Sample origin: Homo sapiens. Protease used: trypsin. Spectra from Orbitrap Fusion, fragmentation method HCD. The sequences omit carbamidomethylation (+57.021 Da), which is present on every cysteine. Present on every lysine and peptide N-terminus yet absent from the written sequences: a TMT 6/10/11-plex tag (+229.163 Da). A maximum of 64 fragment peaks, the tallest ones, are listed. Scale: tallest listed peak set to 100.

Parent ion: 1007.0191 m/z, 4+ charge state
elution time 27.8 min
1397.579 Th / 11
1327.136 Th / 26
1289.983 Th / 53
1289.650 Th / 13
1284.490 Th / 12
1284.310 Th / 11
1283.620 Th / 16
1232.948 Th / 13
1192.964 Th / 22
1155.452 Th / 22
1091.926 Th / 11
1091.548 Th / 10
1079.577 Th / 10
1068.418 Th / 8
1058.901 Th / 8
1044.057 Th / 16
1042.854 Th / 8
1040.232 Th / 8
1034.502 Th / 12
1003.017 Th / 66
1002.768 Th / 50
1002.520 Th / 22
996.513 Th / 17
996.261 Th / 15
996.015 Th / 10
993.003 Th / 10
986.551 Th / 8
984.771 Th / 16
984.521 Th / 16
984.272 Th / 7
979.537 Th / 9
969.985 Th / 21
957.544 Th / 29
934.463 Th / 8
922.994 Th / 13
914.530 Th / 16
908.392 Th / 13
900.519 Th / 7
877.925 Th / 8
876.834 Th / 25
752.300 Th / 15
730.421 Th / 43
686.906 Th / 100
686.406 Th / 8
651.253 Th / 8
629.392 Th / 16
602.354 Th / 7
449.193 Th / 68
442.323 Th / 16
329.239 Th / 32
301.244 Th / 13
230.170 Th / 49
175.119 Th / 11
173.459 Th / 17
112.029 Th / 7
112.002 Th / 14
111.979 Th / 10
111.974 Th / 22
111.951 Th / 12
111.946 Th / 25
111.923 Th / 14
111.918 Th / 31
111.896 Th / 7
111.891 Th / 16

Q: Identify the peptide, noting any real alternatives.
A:
1) VLCQGLKDSPCQLEALKLESCGVTSDNCR, 0.99

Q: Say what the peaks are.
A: 175.119 y1, 230.170 intact tag, 301.244 a1, 329.239 b1, 442.323 b2, 449.193 y3, 602.354 b3, 629.392 b7++, 651.253 y5, 686.906 b8++, 752.300 y6, 876.834 b17+++, 877.925 y13++, 900.519 b6, 908.392 y8, 914.530 b18+++, 922.994 b12++, 934.463 y14++, 957.544 b19+++, 969.985 y15++, 979.537 b13++, 986.551 b20+++, 1002.520 precursor-H2O++++, 1002.768 precursor-NH3++++, 1003.017 precursor-NH3++++ M+1, 1034.502 y16++, 1044.057 b14++, 1058.901 b22+++, 1068.418 y9, 1079.577 b15++, 1091.926 b23+++, 1155.452 y10, 1192.964 b26+++, 1232.948 y28+++, 1283.620 y20++, 1284.310 b28+++, 1284.490 y11, 1327.136 y21++, 1397.579 y12

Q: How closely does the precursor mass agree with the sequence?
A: From the calculated m/z, 1007.0187, an error of +0.4 ppm follows.